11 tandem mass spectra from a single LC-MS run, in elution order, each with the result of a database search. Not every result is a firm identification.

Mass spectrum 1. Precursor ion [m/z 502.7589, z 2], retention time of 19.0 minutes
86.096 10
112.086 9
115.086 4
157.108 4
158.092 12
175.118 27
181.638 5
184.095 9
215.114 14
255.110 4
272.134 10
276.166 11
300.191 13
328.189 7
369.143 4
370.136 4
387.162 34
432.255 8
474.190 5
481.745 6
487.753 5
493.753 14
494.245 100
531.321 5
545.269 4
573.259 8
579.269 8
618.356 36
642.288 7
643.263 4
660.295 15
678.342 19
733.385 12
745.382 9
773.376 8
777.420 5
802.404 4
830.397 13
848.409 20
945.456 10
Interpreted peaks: y(1) +R 175.118, y(7) 733.385, y(8) +D 848.409, b(2) +RD 272.134, b(5) +SSV 545.269, b(7) +LD 773.376, b(8) +G 830.397, y(1)-H2O 157.108, y(1)-NH3 158.092, y(2)-NH3 215.114, b(2)-NH3 255.110, a(7) 745.382, a(8) 802.404, precursor-H2O++ 493.753, precursor-NH3++ 494.245, internal SVL 300.191, L/I immonium 86.096, R-NH3 immonium 112.086
Candidate: RDSSVLDGR, probability 0.75; alternatively RDSSVDLGR, probability 0.10; alternatively another sequence or form, probability 0.15
These differ by one swap of neighbours.

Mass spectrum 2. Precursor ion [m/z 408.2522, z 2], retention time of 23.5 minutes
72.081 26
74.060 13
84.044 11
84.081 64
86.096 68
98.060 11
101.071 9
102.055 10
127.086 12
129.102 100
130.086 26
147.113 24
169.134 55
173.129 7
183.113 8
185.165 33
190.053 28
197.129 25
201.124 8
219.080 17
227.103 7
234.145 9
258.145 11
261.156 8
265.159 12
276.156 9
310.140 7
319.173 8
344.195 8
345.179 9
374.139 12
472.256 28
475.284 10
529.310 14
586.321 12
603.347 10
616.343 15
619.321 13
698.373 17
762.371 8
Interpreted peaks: y(1) +K 147.113, y(2) +S 234.145, y(4) +LQ 475.284, y(5) +Q 603.347, y(1)-H2O 129.102, y(1)-NH3 130.086, y(3)-H2O 344.195, y(3)-NH3 345.179, y(5)-NH3 586.321, a(2) 185.165, V immonium 72.081, Q-NH3 immonium 84.044, K-NH3 immonium 84.081, L/I immonium 86.096, Q immonium 101.071
Candidate: LVQLQSK, probability 0.80; alternatively another sequence or form, probability 0.20

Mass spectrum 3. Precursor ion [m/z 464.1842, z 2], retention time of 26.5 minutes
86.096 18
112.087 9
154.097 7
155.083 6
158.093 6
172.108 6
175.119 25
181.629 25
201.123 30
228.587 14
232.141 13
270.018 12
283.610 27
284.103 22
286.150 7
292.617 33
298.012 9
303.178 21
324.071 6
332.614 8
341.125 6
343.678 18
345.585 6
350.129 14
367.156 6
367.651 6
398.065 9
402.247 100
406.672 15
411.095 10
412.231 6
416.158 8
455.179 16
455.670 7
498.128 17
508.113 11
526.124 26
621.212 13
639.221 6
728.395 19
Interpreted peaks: none
Candidate: not identified

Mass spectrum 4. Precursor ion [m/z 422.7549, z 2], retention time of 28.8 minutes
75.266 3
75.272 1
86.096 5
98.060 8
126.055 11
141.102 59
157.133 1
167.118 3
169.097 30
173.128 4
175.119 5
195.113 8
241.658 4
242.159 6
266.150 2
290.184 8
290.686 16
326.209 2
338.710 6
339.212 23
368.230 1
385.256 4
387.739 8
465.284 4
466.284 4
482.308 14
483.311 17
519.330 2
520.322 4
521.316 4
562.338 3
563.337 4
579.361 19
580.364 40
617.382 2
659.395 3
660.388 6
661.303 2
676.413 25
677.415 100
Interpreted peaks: y(1) +R 175.119, y(5) 579.361, y(5)++ 290.184, y(6) +P 676.413, y(6)++ 338.710, b(2) +AP 169.097, b(3) +P 266.150, y(5)-NH3 562.338, a(2) 141.102, L/I immonium 86.096
Candidate: APPIPPPR, probability 0.20; alternatively APPLPPPR, probability 0.20; alternatively another sequence or form, probability 0.60
Leucine and isoleucine cannot be told apart here.

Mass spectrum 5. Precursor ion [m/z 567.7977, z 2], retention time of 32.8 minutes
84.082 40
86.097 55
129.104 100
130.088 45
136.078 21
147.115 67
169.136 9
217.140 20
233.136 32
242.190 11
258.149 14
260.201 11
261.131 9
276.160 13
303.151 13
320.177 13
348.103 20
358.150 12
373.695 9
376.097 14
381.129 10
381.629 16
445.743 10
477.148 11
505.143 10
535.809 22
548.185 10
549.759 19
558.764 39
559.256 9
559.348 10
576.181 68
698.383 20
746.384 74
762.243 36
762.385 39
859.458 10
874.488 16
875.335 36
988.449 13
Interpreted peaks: none
Candidate: no confident match

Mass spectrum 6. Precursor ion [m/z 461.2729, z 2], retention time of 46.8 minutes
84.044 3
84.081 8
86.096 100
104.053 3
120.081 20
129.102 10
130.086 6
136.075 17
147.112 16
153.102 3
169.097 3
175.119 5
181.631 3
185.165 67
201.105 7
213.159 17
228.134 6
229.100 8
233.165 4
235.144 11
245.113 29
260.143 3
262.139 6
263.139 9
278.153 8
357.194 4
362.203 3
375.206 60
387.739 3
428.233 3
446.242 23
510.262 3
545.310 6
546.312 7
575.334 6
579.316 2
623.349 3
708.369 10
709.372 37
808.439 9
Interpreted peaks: none
Candidate: unidentified

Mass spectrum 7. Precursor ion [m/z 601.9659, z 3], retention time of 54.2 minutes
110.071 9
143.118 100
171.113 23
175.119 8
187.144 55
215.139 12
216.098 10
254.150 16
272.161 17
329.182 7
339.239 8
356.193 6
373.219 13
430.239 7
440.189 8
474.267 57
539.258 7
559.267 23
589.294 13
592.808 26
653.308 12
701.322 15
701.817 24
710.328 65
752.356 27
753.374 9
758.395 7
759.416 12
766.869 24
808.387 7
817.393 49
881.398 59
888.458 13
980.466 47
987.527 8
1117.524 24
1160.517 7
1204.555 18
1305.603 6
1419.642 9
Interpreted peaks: none
Candidate: not identified

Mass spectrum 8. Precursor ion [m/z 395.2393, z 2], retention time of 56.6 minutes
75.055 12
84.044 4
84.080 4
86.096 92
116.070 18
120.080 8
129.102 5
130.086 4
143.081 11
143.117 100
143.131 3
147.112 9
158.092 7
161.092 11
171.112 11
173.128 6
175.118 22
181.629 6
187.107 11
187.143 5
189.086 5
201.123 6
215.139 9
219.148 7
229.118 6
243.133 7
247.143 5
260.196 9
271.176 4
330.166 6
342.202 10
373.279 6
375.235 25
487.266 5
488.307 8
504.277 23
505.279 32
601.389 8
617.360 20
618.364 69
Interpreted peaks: none
Candidate: unassigned

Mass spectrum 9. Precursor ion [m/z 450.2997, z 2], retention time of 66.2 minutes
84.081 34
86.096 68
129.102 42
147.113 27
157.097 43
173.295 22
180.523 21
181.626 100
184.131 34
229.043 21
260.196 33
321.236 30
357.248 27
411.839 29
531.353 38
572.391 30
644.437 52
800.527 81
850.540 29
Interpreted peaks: y(1) +K 147.113, y(2) +I 260.196, y(5) +TAV 531.353, y(6) +L 644.437, y(8) +GV 800.527, b(2) +VG 157.097, a(2) 129.102, K-NH3 immonium 84.081, L/I immonium 86.096
Candidate: VGVLTAVIK, probability 0.95

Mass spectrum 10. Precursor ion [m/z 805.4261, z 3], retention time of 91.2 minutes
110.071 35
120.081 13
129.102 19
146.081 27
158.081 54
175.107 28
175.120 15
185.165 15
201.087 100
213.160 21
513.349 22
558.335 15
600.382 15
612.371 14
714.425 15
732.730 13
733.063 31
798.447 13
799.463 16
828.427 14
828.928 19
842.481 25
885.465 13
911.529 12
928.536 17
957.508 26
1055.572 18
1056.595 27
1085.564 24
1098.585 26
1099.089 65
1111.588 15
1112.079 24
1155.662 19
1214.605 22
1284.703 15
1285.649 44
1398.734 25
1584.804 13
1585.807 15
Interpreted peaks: none
Candidate: none found

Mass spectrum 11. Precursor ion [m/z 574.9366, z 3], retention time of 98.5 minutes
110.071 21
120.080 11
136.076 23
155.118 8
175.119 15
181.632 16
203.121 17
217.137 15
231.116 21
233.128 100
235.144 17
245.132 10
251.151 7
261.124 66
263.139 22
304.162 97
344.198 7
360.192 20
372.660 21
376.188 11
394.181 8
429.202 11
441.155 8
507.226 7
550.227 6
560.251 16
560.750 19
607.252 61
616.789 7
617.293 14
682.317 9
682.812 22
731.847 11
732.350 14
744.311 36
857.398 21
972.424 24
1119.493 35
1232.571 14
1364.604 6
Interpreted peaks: none
Candidate: none found

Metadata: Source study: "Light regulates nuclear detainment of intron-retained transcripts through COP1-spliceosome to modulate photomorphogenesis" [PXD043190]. The sample analysed here came from Arabidopsis thaliana. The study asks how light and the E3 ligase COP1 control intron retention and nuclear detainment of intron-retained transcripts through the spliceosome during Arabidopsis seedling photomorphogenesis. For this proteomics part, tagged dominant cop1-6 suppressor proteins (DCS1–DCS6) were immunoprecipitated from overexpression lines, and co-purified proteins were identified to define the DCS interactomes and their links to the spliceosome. Conditions of this sample: genotype: DCS3 overexpression (HA tag); treatment: immunoprecipitation bait DCS3 (HA tag). The protease used was trypsin. Fragmentation by HCD; spectra measured on Orbitrap Fusion.